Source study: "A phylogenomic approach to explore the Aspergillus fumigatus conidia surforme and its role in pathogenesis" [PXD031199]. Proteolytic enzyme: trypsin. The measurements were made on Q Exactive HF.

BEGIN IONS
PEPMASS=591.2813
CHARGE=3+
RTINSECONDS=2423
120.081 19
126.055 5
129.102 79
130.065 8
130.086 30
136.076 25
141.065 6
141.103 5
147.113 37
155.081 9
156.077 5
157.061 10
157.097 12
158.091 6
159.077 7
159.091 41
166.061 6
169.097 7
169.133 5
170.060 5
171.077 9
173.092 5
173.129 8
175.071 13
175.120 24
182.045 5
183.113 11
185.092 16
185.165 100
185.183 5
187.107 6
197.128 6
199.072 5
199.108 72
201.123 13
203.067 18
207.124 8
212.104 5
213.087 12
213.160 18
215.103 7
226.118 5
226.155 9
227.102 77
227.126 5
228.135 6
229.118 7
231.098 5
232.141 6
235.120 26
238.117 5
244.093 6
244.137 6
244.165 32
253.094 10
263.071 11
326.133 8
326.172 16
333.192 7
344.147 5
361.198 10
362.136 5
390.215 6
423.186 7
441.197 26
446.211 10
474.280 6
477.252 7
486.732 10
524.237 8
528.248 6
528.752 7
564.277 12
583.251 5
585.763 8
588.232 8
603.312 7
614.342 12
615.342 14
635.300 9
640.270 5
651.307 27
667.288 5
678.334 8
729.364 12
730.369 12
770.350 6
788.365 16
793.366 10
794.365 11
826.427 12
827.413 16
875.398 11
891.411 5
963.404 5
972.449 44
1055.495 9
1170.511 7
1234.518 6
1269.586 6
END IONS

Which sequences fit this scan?
* VIPEVDM(ox)PSHSSSGWK: 99%

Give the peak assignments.
147.113 (y1); 333.192 (y2); 390.215 (y3); 477.252 (y4); 564.277 (y5); 651.307 (y6); 788.365 (y7); 875.398 (y8); 972.449 (y9); 486.732 (y9^2+); 1234.518 (y11); 667.288 (y12^2+); 213.160 (b2); 129.102 (y1-H2O); 130.086 (y1-NH3); 770.350 (y7-H2O); 1055.495 (y10-CH4SO); 1170.511 (y11-CH4SO); 1269.586 (y12-CH4SO); 635.300 (y12-CH4SO^2+); 185.165 (a2); 326.133 (int(EVD-H2O)); 326.172 (int(PEV)); 344.147 (int(EVD)); 362.136 (int(VDM(ox))); 441.197 (int(PEVD)); 588.232 (int(PEVDM(ox))); 159.091 (imm W)

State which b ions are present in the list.
b2.